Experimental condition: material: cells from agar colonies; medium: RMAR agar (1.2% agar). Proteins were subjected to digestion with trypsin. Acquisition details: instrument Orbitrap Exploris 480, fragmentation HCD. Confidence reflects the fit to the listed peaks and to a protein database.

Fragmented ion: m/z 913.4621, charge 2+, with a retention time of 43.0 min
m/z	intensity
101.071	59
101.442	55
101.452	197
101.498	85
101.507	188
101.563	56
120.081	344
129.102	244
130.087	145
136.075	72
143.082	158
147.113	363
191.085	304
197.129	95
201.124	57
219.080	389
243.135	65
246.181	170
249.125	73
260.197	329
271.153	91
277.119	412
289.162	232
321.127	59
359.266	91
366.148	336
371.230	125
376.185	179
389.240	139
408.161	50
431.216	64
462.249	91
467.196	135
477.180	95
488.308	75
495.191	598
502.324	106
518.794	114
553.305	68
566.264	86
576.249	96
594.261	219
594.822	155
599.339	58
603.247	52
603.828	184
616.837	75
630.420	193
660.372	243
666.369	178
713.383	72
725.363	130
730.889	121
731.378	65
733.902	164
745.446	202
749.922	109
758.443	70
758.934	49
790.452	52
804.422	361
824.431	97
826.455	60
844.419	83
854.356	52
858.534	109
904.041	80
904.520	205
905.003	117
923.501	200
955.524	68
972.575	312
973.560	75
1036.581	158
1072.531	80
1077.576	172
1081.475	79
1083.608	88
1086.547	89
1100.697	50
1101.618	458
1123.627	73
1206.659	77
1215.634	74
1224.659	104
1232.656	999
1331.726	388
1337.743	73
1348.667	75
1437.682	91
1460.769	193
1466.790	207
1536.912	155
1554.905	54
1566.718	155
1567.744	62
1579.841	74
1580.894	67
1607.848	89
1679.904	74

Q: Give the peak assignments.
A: y1 +K 147.113; y2 +L 260.197; y3 +E 389.240; y4 +I 502.324; y5 +K 630.420; y6 +D 745.446; y7 +I 858.534; y8 +N 972.575; y9 +E 1101.618; y10 +M 1232.656; y10++ 616.837; y11 +V 1331.726; y11++ 666.369; y12 +E 1460.769; y12++ 730.889; y13 +F 1607.848; y13++ 804.422; b2 +SM 219.080; b3 +F 366.148; b4 +E 495.191; b5 +V 594.261; b9 1081.475; b12 +DKI 1437.682; b13 +E 1566.718; y1-H2O 129.102; y1-NH3 130.087; y3-H2O 371.230; y9-H2O 1083.608; y10-NH3 1215.634; b4-H2O 477.180; b5-H2O 576.249; a2 191.085; a4 467.196; a5 566.264; internal IE 243.135; internal FE-CO 249.125; internal FE 277.119; internal FEV 376.185; internal MFE 408.161; Imm-F 120.081

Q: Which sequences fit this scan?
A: SMFEVMENIDKIELK
Confidence: confident, 99%
Could also be: none in contention
Probable co-eluting peptide: NRPIEDVVISTIEIVK [z=2] - y2 246.181; b2 271.153; y3 359.266; y4 488.308; b6 725.363; b7 824.431; b8 923.501; b9 1036.581; y10 1100.697; b11 1224.659; b12 1337.743; b13 1466.790; y14 1554.905